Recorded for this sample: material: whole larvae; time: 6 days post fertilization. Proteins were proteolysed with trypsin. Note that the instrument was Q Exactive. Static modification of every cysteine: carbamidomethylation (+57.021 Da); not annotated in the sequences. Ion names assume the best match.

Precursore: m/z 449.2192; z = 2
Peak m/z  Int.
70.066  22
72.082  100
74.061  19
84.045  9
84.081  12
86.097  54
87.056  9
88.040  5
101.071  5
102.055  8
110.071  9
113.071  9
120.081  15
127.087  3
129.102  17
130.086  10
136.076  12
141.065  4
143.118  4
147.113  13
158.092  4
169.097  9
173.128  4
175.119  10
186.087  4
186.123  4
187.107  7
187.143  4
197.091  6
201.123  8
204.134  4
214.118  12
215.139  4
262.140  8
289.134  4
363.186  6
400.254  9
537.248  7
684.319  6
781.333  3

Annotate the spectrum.
72.082 (immonium V), 74.061 (immonium T), 84.081 (immonium K-NH3), 87.056 (immonium N), 88.040 (immonium D), 120.081 (immonium F), 129.102 (y1-H2O), 130.086 (y1-NH3), 147.113 (y1), 186.123 (a2), 197.091 (b2-NH3), 214.118 (b2), 262.140 (y2), 363.186 (y3), 537.248 (y5), 684.319 (y6), 781.333 (y7-NH3)

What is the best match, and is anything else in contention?
VNFSSTDK 0.99

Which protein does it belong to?
Titin isoform X1 (ttn.1, A0AC58GHJ4), residues 16519 to 16526.